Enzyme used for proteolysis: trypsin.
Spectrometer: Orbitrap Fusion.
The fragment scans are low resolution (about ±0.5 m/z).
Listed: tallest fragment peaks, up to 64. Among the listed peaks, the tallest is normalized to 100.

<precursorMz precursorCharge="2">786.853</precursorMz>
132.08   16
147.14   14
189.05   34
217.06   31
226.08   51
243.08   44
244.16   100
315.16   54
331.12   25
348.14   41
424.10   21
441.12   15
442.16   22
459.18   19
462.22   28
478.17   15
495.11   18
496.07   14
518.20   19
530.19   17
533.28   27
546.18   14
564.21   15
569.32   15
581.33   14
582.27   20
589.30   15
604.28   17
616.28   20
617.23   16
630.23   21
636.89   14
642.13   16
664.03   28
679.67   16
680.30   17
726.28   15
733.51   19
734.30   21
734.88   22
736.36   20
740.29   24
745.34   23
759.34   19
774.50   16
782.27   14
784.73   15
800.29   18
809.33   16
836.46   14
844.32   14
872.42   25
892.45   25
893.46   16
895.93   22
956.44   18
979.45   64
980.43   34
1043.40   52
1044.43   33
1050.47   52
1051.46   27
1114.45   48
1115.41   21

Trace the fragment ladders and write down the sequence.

The precursor at m/z 786.853, charge 2+, has a neutral mass of 1571.691 Da.

Starting from water plus a proton (19.018), the y series reads from the C-terminus:
y1 147.14: +128.12 = K/Q
y2 244.16: +97.02 = P
y3 315.16: +71.00 = A
y4 462.22: +147.06 = F
y5 533.28: +71.06 = A
y6 680.30: +147.02 = maybe F, or M(+15.99)
y7 809.33: +129.03 = E
y8 956.44: +147.11 = F
y9 1043.40: +86.96 = S
y10 1114.45: +71.05 = A
Taking the last y ion from MH+ leaves 458.25 = residues left unassigned

With a proton (1.007) as the starting point, the b ladder from the N-terminus reads:
b2 217.06: +216.05 = a gap that may be D + T, or E + S (this step gives no order)
b3 331.12: +114.06 = N
b4 459.18: +128.06 = K/Q
b5 530.19: +71.01 = A
b6 617.23: +87.04 = S

What the steps support is [216.05 Da]N(K/Q)ASFE[147.02 Da]AFAP(K/Q); they leave the rest open.

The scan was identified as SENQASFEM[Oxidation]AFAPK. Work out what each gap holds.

216.05 = SE (calculated 216.075)
147.02 = M[Oxidation] (calculated 147.035)
Its calculated mass is 1571.693 Da, and the precursor gives 1571.691.

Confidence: very high
Fragment matches: {"147.14": "y1", "244.16": "y2", "315.16": "y3", "462.22": "y4", "533.28": "y5", "680.30": "y6", "809.33": "y7", "956.44": "y8", "1043.40": "y9", "1114.45": "y10", "217.06": "b2", "331.12": "b3", "459.18": "b4", "530.19": "b5", "617.23": "b6", "226.08": "y2-H2O", "441.12": "b4-H2O", "442.16": "b4-NH3", "189.05": "a2", "589.30": "a6", "1044.43": "y9 iso1", "1115.41": "y10 iso1"}